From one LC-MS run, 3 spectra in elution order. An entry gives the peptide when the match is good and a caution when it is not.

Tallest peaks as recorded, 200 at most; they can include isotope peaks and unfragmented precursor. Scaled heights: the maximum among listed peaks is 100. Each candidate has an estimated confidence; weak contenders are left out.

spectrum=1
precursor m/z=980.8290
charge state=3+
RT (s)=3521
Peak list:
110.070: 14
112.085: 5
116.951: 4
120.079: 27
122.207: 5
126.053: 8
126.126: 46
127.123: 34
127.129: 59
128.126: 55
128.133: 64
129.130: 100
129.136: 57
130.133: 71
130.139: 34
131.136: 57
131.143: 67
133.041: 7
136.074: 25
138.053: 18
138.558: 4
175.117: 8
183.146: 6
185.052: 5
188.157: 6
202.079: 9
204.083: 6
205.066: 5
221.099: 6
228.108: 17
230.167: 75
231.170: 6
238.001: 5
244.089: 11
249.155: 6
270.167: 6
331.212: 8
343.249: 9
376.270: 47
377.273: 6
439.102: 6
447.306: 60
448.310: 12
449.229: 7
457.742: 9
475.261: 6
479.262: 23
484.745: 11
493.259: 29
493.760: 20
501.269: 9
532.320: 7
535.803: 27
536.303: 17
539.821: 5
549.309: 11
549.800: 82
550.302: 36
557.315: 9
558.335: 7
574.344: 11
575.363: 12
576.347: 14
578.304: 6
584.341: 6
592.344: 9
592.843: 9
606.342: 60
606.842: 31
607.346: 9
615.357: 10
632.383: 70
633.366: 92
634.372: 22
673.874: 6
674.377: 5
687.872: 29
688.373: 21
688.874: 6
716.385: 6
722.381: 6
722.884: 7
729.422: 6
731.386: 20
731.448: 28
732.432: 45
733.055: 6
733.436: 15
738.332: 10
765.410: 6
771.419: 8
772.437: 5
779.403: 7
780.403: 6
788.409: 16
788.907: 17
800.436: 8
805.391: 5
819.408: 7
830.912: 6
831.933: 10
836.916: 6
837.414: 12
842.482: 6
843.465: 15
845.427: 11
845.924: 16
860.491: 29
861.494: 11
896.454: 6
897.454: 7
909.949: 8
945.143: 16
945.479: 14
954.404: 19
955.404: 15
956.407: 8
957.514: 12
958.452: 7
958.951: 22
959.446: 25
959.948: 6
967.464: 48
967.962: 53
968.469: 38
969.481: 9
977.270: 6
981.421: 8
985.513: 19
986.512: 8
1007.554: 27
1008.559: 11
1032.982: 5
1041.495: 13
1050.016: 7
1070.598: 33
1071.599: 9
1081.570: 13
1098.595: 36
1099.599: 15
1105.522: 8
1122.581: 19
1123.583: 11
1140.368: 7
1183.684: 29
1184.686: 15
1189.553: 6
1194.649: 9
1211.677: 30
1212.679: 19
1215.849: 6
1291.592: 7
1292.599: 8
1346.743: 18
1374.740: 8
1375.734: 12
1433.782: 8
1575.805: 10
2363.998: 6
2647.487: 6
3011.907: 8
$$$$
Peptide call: [TMT6plex]-TSRPENAIIYSNNEDFQVGQ[Deamidated]AK[TMT6plex], uncertain, 60%; [TMT6plex]-TSRPENAIIYSNNEDFQ[Deamidated]VGQAK[TMT6plex], outside chance, 35%
Same sequence; the site is what is uncertain.
Fragment matches (first sequence): 129.130 = reporter; 633.366 = y4; 549.800 = b8^2; 230.167 = whole tag; 130.133 = reporter; 131.143 = reporter; 128.133 = reporter; 447.306 = y2; 606.342 = b9^2; 127.129 = reporter; 129.136 = reporter; 131.136 = reporter; 128.126 = reporter; 967.962 = b15^2 M+1; 967.464 = b15^2; 376.270 = y1; 126.126 = reporter; 732.432 = y5; 968.469 = b15^2 M+2; 1098.595 = b8; 550.302 = b8^2 M+1; 130.139 = reporter; 127.123 = reporter; 1070.598 = a8; 606.842 = b9^2 M+1; 1211.677 = b9; 860.491 = y6; 1183.684 = a9; 687.872 = b10^2; 493.259 = b7^2; 120.079 = imm(F); 1007.554 = y7; 136.074 = imm(Y); 959.446 = b15-NH3^2 M+1; 634.372 = y4 M+1; 958.951 = b15-NH3^2; 688.373 = b10^2 M+1; 731.386 = b11^2; 493.760 = b7^2 M+1; 1212.679 = b9 M+1; 1122.581 = y8; 985.513 = b7; 1346.743 = a10; 788.907 = b12^2 M+1; 788.409 = b12^2; 845.924 = b13^2 M+1; 843.465 = y6-NH3; 733.436 = y5 M+1; 1184.686 = a9 M+1; 1099.599 = b8 M+1; 576.347 = y3; 1081.570 = b8-NH3; 837.414 = b13-NH3^2 M+1; 448.310 = y2 M+1; 957.514 = a7; 1375.734 = b10 M+1; 244.089 = EN internal; 861.494 = y6 M+1; 574.344 = b3; 845.427 = b13^2; 1123.583 = y8 M+1; 484.745 = b7-NH3^2; 1008.559 = y7 M+1; 615.357 = y4-H2O; 1575.805 = b12; 202.079 = SN internal; 557.315 = b3-NH3; 1194.649 = b9-NH3; 607.346 = b9^2 M+2; 1071.599 = a8 M+1; 457.742 = b6^2; 909.949 = b14^2; 986.512 = b7 M+1; 800.436 = b5; 1374.740 = b10; 331.212 = b1; 558.335 = y3-H2O; 722.884 = b11-H2O^2 M+1; 958.452 = b15-H2O^2; 449.229 = b6-NH3^2; 779.403 = b12-H2O^2; 897.454 = b6-NH3; 722.381 = b11-H2O^2; 836.916 = b13-NH3^2; 231.170 = whole tag M+1; 959.948 = b15-NH3^2 M+2; 377.273 = y1 M+1; 688.874 = b10^2 M+2; 772.437 = a5; 112.085 = imm(R-NH3)

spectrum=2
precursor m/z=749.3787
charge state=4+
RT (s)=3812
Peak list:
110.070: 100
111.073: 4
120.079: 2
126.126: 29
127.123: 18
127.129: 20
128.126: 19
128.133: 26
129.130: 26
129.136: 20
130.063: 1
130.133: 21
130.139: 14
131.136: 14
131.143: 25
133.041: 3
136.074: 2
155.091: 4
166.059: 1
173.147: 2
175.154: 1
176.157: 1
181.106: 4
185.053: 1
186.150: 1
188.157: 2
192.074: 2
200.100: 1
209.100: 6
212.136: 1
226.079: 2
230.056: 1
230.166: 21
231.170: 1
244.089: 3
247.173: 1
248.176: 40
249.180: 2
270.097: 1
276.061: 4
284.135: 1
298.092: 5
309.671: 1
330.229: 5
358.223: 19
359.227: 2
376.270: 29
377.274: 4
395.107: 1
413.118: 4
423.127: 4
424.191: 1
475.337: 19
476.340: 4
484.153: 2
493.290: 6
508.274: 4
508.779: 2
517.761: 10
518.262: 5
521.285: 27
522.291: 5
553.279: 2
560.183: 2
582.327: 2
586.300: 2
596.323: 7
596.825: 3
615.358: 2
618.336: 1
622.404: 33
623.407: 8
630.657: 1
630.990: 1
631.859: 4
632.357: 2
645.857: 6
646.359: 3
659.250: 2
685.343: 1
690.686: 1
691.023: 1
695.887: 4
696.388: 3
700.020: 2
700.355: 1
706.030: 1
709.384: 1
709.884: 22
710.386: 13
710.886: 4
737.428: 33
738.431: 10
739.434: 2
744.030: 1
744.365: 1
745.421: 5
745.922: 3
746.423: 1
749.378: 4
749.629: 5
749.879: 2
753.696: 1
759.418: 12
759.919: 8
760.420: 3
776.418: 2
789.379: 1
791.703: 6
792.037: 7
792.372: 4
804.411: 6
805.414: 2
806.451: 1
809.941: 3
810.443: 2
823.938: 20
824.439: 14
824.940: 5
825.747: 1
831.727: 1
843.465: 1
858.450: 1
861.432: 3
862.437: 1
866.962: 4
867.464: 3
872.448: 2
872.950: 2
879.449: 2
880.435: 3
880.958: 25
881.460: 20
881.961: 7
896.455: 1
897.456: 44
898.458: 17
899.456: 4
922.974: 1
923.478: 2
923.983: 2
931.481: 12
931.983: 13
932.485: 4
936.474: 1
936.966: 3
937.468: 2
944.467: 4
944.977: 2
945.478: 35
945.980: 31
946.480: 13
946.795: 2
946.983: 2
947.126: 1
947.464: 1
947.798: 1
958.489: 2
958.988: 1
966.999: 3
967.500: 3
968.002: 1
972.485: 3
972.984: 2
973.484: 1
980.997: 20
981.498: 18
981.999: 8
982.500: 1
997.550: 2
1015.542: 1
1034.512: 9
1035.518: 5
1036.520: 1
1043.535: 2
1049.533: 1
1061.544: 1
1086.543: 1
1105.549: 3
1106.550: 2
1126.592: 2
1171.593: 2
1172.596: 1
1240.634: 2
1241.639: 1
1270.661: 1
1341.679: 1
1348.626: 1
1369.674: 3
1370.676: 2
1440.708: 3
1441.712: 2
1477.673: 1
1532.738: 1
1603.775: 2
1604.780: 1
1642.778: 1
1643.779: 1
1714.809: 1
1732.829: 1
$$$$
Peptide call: [TMT6plex]-ARQYPWGTVQVENEAHC[Carbamidomethyl]DFVK[TMT6plex] via the M+2 peak, probable, 90%
Fragment matches: 110.070 = imm(H); 897.456 = y5; 622.404 = y3; 737.428 = y4; 376.270 = y1; 126.126 = reporter; 128.133 = reporter; 129.130 = reporter; 131.143 = reporter; 130.133 = reporter; 230.166 = whole tag; 127.129 = reporter; 129.136 = reporter; 128.126 = reporter; 475.337 = y2; 127.123 = reporter; 898.458 = y5 M+1; 131.136 = reporter; 130.139 = reporter; 517.761 = y6^2; 738.431 = y4 M+1; 1034.512 = y6; 623.407 = y3 M+1; 209.100 = AH internal; 1035.518 = y6 M+1; 518.262 = y6^2 M+1; 298.092 = HC[Carbamidomethyl] internal; 944.467 = b14^2; 276.061 = C[Carbamidomethyl]D internal; 111.073 = imm(H) M+1; 413.118 = HC[Carbamidomethyl]D internal; 899.456 = y5 M+2; 476.340 = y2 M+1; 423.127 = C[Carbamidomethyl]DF internal; 181.106 = AH-CO internal; 377.274 = y1 M+1; 133.041 = imm(C(cam)); 1105.549 = y7; 880.435 = y5-NH3; 244.089 = EN internal; 136.074 = imm(Y); 1171.593 = b8-H2O; 586.300 = b8-H2O^2; 553.279 = y7^2; 120.079 = imm(F); 226.079 = EN-H2O internal; 879.449 = y5-H2O; 484.153 = AHC[Carbamidomethyl]D internal; 739.434 = y4 M+2; 560.183 = HC[Carbamidomethyl]DF internal; 1106.550 = y7 M+1; 1036.520 = y6 M+2; 284.135 = PW internal; 231.170 = whole tag M+1; 1172.596 = b8-H2O M+1; 270.097 = HC[Carbamidomethyl]-CO internal; 1348.626 = y9; 1270.661 = b9-H2O; 1477.673 = y10

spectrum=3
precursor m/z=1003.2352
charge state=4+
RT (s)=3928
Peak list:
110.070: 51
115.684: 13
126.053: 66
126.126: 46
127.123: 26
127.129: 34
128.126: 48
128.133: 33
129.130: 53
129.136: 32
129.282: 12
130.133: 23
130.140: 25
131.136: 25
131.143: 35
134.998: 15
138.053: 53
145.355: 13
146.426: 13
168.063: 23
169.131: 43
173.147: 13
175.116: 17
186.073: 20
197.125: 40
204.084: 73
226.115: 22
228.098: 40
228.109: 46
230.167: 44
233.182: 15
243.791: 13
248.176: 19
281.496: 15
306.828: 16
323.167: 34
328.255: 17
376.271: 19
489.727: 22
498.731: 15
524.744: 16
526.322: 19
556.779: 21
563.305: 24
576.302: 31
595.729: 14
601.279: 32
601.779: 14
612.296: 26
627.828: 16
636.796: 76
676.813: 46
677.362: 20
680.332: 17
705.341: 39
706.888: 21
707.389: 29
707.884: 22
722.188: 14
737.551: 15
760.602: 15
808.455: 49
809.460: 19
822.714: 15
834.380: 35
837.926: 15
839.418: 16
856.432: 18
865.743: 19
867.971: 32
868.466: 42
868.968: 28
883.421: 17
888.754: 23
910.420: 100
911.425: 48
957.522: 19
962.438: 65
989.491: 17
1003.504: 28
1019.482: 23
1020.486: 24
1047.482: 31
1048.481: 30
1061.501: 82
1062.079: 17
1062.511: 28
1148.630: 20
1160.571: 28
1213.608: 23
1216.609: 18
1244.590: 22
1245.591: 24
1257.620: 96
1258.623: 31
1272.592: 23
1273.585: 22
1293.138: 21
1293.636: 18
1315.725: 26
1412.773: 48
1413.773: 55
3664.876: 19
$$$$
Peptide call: [TMT6plex]-RGTVEGS[Phospho]VQEVQEEK[TMT6plex]EAEASAPVVQEESSINR, uncertain, 60%; [TMT6plex]-RGT[Phospho]VEGSVQEVQEEK[TMT6plex]EAEASAPVVQEESSINR, outside chance, 25%
Same sequence; the site is what is uncertain.
Fragment matches (first sequence): 1257.620 = y11; 1061.501 = y9; 962.438 = y8; 129.130 = reporter; 128.126 = reporter; 676.813 = b10^2; 126.126 = reporter; 230.167 = whole tag; 705.341 = y6; 834.380 = y7; 131.143 = reporter; 127.129 = reporter; 128.133 = reporter; 129.136 = reporter; 576.302 = y5; 1258.623 = y11 M+1; 1062.511 = y9 M+1; 1160.571 = y10; 127.123 = reporter; 612.296 = b9^2; 130.140 = reporter; 131.136 = reporter; 563.305 = b9-H3PO4^2; 1213.608 = b18-H3PO4^2; 130.133 = reporter; 489.727 = b7-H2O^2; 677.362 = b11-H3PO4^2; 865.743 = b19^3; 526.322 = b3-H2O; 175.116 = y1; 627.828 = b10-H3PO4^2; 498.731 = b7^2

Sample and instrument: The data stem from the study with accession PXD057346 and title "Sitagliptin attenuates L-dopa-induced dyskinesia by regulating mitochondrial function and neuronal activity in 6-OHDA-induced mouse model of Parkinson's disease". Sample from Mus musculus. Recorded for this sample: run type: fraction series; material: striatum; mixed conditions: vehicle + L-dopa and sitagliptin + L-dopa; fraction: fraction 11. Proteins were proteolysed with trypsin. The instrument in this experiment was Orbitrap Exploris 240; ions were fragmented by HCD.